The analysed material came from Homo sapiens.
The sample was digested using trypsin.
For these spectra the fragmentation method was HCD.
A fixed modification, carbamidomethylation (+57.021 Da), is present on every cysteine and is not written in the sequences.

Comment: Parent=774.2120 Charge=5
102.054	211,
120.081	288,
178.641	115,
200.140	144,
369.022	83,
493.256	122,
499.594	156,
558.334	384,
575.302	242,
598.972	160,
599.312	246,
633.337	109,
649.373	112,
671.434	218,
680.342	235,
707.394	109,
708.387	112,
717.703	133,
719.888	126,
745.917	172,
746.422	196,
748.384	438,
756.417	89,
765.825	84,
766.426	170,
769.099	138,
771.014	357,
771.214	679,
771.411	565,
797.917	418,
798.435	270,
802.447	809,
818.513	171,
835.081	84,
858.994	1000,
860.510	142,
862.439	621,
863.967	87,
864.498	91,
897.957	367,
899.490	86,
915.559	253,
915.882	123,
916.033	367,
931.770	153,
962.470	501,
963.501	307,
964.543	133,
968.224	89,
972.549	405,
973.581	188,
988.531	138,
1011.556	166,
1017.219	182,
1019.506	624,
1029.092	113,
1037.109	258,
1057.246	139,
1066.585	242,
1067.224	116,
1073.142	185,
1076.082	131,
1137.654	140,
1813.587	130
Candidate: (ac)-TSRRWFHPNITGVEAENLLLTRGVDGSFLARPSK
Est. probability: 90%
Competing matches: none
Formula: C172H272N52O50; Calculated mass: 3866.0340 Da; Precursor error: -2.7 ppm; Intensity explained: 47%; Bond coverage: 10 of 33; Species: Homo sapiens
Matched peaks:
102.054	211 immonium E,
120.081	288 immonium F,
178.641	115 ?,
200.140	144 ?,
369.022	83 ?,
493.256	122 ?,
499.594	156 ?,
558.334	384 y_5,
575.302	242 b_14^3,
598.972	160 b_15^3,
599.312	246 b_15^3 13C,
633.337	109 ?,
649.373	112 ?,
671.434	218 ?,
680.342	235 ?,
707.394	109 ?,
708.387	112 ?,
717.703	133 b_18^3,
719.888	126 ?,
745.917	172 y_14^2,
746.422	196 y_14^2 13C,
748.384	438 b_12^2,
756.417	89 ?,
765.825	84 ?,
766.426	170 ?,
769.099	138 ?,
771.014	357 ?,
771.214	679 ?,
771.411	565 ?,
797.917	418 b_13^2,
798.435	270 ?,
802.447	809 y_15^2,
818.513	171 ?,
835.081	84 ?,
858.994	1000 y_16^2,
860.510	142 ?,
862.439	621 b_14^2,
863.967	87 ?,
864.498	91 ?,
897.957	367 b_15^2,
899.490	86 ?,
915.559	253 ?,
915.882	123 ?,
916.033	367 ?,
931.770	153 ?,
962.470	501 b_16^2,
963.501	307 ?,
964.543	133 ?,
968.224	89 ?,
972.549	405 y_18^2,
973.581	188 ?,
988.531	138 ?,
1011.556	166 ?,
1017.219	182 ?,
1019.506	624 b_17^2,
1029.092	113 ?,
1037.109	258 ?,
1057.246	139 ?,
1066.585	242 ?,
1067.224	116 ?,
1073.142	185 ?,
1076.082	131 ?,
1137.654	140 ?,
1813.587	130 ?